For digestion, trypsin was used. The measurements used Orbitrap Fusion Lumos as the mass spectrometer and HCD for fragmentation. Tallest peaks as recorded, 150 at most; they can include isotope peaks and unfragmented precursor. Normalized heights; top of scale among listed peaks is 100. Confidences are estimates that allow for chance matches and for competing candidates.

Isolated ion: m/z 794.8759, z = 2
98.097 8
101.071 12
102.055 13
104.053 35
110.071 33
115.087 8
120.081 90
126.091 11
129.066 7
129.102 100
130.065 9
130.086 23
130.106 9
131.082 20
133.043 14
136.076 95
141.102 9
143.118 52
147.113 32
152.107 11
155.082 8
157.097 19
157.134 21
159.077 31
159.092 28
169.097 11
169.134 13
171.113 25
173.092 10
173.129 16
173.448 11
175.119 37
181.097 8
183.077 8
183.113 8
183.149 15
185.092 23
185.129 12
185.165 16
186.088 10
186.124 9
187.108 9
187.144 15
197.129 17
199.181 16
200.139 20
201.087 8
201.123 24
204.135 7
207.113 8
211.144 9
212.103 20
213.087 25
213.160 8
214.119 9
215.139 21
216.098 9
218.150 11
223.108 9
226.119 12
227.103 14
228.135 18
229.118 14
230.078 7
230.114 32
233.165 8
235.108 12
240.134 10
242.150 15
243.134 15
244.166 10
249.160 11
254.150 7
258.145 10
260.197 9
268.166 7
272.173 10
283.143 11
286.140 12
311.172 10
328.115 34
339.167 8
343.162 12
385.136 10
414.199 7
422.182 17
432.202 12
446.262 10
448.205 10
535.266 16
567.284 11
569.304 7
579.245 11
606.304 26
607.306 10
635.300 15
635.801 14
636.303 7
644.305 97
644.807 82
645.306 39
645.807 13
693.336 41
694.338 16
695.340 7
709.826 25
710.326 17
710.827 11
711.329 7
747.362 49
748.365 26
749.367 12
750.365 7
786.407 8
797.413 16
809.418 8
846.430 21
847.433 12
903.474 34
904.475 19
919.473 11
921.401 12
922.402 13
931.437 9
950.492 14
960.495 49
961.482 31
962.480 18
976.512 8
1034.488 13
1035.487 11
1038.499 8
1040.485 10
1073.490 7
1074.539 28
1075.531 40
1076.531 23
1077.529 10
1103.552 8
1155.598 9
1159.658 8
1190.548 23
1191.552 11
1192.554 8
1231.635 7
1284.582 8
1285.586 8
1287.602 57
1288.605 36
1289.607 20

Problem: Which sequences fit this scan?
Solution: GIMPDDGPLSALSC[Carbamidomethyl]R
Reliability: secure

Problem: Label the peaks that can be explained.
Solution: M immonium at 104.05, C(cam) immonium at 133.04, a2 at 143.12, b2 at 171.11, y1 at 175.12, GPL internal at 268.17, PDD internal at 328.12, PDDG internal at 385.14, y3 at 422.18, y4 at 535.27, y5 at 606.30, y5 13C at 607.31, y12-H2O²⁺ at 635.30, y12-H2O²⁺ 13C at 635.80, y12-H2O²⁺ 13C2 at 636.30, y12²⁺ at 644.31, y12²⁺ 13C at 644.81, y12²⁺ 13C2 at 645.31, y12²⁺ 13C3 at 645.81, y6 at 693.34, y6 13C at 694.34, y6 13C2 at 695.34, y13²⁺ at 709.83, y13²⁺ 13C at 710.33, y13²⁺ 13C2 at 710.83, y13²⁺ 13C3 at 711.33, y8 at 903.47, y8 13C at 904.48, y9 at 960.50, y10 at 1075.53, y10 13C at 1076.53, y10 13C2 at 1077.53, y11 at 1190.55, y11 13C at 1191.55, y11 13C2 at 1192.55, y12 at 1287.60, y12 13C at 1288.61, y12 13C2 at 1289.61

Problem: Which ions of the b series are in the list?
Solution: b2.